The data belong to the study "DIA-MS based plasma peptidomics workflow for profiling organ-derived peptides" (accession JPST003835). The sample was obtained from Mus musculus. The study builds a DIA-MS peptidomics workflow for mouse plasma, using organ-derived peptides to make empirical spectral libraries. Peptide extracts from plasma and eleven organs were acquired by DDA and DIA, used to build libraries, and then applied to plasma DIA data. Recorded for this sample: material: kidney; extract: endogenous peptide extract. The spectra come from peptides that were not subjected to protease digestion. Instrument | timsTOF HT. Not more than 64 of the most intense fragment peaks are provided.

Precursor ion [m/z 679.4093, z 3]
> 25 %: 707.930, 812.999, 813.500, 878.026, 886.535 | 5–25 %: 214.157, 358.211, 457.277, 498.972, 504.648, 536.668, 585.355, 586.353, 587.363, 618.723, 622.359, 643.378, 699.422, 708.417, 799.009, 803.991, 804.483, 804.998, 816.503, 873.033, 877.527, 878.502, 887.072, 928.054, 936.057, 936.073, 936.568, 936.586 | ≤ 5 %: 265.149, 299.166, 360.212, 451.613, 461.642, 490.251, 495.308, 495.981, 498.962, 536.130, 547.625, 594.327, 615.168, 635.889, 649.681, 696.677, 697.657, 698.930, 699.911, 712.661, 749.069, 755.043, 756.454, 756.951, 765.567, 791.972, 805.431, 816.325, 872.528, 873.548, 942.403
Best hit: QILGQAKKHPSLIPLFVF (probable)
Modifications: none
Calculated monoisotopic mass: 2035.1983 Da
Mass error: +3.8 ppm
Explained intensity: 63%
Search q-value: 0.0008
Organism: Mus musculus
Neutral mass: 2035.206 Da
Order taken from the database: Q1-I13
Labelled peaks: 622.359 [y5], 707.930 [b13++], 756.454 [b14++], 812.999 [b15++], 886.535 [b16++], 936.073 [b17++], 594.327 [b6-NH3], 698.930 [b13-H2O++], 699.422 [b13-NH3++], 803.991 [b15-H2O++], 804.483 [b15-NH3++], 877.527 [b16-H2O++], 878.026 [b16-NH3++], 214.157 [a2], 358.211 [internal PLF], 756.951 [b14++ isotope], 813.500 [b15++ isotope], 936.568 [b17++ isotope]